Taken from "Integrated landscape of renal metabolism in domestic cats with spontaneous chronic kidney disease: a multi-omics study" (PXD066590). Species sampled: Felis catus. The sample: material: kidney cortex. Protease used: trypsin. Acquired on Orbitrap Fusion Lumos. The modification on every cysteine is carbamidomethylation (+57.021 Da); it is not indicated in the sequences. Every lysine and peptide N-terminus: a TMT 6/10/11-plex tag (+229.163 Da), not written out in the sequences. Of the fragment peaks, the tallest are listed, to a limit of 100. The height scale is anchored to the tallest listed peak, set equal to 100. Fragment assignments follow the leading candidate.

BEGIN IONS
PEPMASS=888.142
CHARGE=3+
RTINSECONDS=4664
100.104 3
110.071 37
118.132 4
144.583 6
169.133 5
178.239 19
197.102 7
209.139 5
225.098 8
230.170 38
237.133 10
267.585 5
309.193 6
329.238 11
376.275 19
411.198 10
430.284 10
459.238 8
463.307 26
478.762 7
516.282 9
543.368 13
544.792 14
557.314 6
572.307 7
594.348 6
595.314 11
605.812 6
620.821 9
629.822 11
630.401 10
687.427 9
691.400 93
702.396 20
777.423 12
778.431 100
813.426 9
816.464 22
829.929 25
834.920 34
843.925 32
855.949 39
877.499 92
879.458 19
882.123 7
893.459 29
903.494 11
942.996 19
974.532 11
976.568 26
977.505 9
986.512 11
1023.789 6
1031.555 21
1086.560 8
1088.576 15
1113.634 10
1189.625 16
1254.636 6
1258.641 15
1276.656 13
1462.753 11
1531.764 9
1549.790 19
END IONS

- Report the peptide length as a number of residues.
  Peptide length = 23 residues.

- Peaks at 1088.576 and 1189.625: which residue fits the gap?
  The spacing comes out at 101.049. That corresponds to threonine (T), residue mass 101.048.

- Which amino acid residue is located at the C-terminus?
  Lysine, symbol K.

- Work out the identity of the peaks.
  376.275,y1 +K
463.307,y2 +S
594.348,y3 +M
691.400,y4 +P
778.431,y5 +S
877.499,y6 +V
976.568,y7 +V
1113.634,y8 +H
557.314,y8^2
329.238,b1 +V
430.284,b2 +T
543.368,b3 +I
630.401,b4 +S
687.427,b5 +G
816.464,b6 +E
903.494,b7 +S
974.532,b8 +A
1031.555,b9 +G
1088.576,b10 +G
1189.625,b11 +T
1276.656,b12 +S
1462.753,b14 +VS
1549.790,b15 +S
843.925,b16^2 +H
893.459,b17^2 +V
942.996,b18^2 +V
986.512,b19^2 +S
1258.641,b12-H2O
1531.764,b15-H2O
834.920,b16-H2O^2
977.505,b19-H2O^2
197.102,SH-CO internal
209.139,HV-CO internal
225.098,SH internal
237.133,HV internal
411.198,VSSH internal
110.071,immonium H
230.170,whole tag

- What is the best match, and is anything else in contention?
  VTISGESAGGTSVSSHVVSPMSK (99%)

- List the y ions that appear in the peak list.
  y1, y2, y3, y4, y5, y6, y7 and y8.

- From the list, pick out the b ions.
  b1, b2, b3, b4, b5, b6, b7, b8, b9, b10, b11, b12, b14, b15, b16, b17, b18 and b19.

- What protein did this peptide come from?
  Carboxylic ester hydrolase (CES2, A0ABI7W7D5), residues 241 to 263.

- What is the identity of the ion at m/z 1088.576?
  Identity of m/z 1088.576: b10 - the first 10 residues (VTISGESAGG), charge 1+.